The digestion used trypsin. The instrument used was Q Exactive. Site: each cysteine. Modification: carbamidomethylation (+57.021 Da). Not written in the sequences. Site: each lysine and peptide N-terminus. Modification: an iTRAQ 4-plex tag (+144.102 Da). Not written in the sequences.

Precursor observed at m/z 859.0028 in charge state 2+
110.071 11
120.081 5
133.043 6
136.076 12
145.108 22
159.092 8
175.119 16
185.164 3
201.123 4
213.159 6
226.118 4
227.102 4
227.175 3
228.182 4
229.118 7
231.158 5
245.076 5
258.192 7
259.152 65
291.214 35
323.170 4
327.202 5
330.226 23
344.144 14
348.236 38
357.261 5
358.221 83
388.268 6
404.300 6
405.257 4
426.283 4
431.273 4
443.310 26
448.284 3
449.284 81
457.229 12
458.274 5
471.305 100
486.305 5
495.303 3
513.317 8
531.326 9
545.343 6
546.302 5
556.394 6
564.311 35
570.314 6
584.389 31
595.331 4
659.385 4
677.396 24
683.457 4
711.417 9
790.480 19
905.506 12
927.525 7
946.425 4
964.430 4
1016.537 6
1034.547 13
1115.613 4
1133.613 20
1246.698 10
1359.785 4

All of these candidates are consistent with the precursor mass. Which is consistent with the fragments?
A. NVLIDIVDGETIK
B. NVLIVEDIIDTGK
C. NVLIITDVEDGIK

Answer: B

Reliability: 0.99
Explained peaks: b3 (471.305), b2 (358.221), y3 (449.284), b1 (259.152), y2 (348.236), y1 (291.214), y4 (564.311), b4 (584.389), a3 (443.310), y5 (677.396), a2 (330.226), intact tag (145.108), y9 (1133.613), y6 (790.480), internal VED (344.144), y8 (1034.547), internal IVED (457.229), y7 (905.506), y10 (1246.698), b7 (927.525), internal VE (229.118), internal VL (213.159), y8-18 (1016.537), a4 (556.394), y4-18 (546.302), a1 (231.158), internal ED (245.076), internal VE-28 (201.123), b5 (683.457), y3-18 (431.273), y5-18 (659.385), y11 (1359.785), y9-18 (1115.613), internal VL-28 (185.164), internal LI (227.175)